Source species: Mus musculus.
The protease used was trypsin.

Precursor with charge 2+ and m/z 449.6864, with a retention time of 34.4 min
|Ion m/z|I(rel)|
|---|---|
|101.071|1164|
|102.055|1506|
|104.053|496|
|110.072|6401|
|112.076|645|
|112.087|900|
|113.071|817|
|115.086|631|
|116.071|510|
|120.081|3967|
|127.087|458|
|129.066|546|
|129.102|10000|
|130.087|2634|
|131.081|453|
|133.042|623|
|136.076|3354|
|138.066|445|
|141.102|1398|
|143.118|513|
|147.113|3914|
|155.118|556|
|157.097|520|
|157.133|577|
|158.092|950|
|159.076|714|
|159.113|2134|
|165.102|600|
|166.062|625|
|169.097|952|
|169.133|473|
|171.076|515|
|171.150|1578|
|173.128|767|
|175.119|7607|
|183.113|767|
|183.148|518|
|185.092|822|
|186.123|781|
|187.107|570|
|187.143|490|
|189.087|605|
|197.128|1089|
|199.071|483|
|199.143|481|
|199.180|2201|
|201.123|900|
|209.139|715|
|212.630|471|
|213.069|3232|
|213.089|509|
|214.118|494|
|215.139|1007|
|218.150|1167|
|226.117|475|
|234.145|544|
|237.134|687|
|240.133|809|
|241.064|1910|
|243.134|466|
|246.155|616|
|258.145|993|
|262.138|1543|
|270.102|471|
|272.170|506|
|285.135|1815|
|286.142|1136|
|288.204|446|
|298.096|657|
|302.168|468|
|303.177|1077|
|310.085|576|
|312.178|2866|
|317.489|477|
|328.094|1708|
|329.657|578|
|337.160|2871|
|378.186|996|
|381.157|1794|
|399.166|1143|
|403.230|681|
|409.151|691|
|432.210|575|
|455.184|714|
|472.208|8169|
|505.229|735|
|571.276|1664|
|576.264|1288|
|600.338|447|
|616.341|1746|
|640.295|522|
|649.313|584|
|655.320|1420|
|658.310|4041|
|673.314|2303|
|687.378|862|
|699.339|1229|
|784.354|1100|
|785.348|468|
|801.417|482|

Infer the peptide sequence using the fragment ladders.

The 2+ precursor at m/z 449.6864 corresponds to a neutral mass of 897.358 Da.

Series: y; read from: C-terminus; start: water plus a proton (19.018):
y1 175.119: +156.101 = R
y2 312.178: +137.059 = H
y3 472.208: +160.030 = C(+57.02)
y4 571.276: +99.068 = V
y5 658.310: +87.034 = S
End of the y ladder to MH+: 240.06 = a gap that this step does not resolve

Reading the b ions from the N-terminus, with a proton (1.007) as the start:
b? 241.064: +240.057 = a gap that this step does not resolve
b? 328.094: +87.030 = S

Combined: [240.057]SVC(+57.02)HR. These steps give only the mass of each gap.

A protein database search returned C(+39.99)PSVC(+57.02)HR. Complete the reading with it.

The gap of 240.057 is C(+39.99)P, calculated 240.057.
The whole peptide comes to 897.359 Da, against 897.358 measured.

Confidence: 90%
Annotated peaks: 472.208 (y3) | 175.119 (y1) | 110.072 (imm(H)) | 658.310 (y5) | 213.069 (a2) | 312.178 (y2) | 241.064 (b2) | 328.094 (b3) | 571.276 (y4) | 286.142 (y4++) | 378.186 (y6++) | 158.092 (y1-NH3) | 112.087 (imm(R-NH3)) | 455.184 (y3-NH3) | 409.151 (b4-H2O) | 133.042 (imm(C(cam))) | 329.657 (y5++) | 310.085 (b3-H2O) | 640.295 (y5-H2O)